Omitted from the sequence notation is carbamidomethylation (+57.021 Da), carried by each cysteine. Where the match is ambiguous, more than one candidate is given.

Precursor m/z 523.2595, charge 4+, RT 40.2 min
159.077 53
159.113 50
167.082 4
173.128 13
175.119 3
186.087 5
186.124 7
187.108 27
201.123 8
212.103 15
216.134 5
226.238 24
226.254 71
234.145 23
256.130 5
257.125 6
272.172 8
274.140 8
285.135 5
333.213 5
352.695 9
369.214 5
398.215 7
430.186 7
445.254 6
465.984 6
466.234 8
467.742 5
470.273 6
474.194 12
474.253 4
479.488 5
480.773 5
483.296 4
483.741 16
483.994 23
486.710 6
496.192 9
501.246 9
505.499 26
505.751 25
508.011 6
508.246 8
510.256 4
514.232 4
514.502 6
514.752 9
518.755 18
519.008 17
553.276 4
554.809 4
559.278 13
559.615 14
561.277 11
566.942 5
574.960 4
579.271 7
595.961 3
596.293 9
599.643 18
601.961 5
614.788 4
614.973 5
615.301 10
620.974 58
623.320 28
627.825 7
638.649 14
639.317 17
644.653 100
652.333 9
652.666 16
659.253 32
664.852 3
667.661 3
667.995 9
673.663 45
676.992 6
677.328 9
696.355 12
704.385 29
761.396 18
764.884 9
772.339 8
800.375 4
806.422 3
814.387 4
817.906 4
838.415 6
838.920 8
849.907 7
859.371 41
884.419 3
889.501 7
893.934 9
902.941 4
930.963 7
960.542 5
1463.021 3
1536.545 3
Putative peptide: ASAGQFHHM[Oxidation]FAGKPHHVSK
Posterior probability: 99%
Calculated monoisotopic mass: 2089.0064 Da
Error: +1.2 ppm
Matched intensity: 48%
Bond coverage: 14 of 18
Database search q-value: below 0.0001
Neutral mass: 2089.009 Da
Residues the ladder does not order: M9-F10, G12-K13, P14-H15, S18-K19
Fragment assignments:
159.08: b2
212.10: b3-H2O
216.13: y2-H2O
234.15: y2
257.13: AGQ internal
333.21: y3
352.70: y6^2
445.25: y8^2
465.98: y16^4
466.23: y16^4 M+1
470.27: y4
480.77: y9^2
483.74: y17^4
483.99: y17^4 M+1
505.50: y18^4
505.75: y18^4 M+1
510.26: y13^3
518.76: prec-H2O^4
519.01: prec-H2O^4 M+1
559.28: y14^3
559.62: y14^3 M+1
601.96: y15^3
620.97: y16^3
627.83: y11^2
644.65: y17^3
673.66: y18^3
696.36: y12^2
704.39: y6
764.88: y13^2
806.42: y14-CH4SO^2
838.42: y14^2
838.92: y14^2 M+1
889.50: y8
893.93: y15-NH3^2
930.96: y16^2
960.54: y9

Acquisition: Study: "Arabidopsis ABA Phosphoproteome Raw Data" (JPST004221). The sample was obtained from Arabidopsis thaliana. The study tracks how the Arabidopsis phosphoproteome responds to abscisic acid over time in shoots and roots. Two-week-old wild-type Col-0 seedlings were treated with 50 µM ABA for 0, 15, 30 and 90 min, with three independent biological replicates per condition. Protease: trypsin. Peptides were fragmented with HCD and the spectra were recorded on Q Exactive.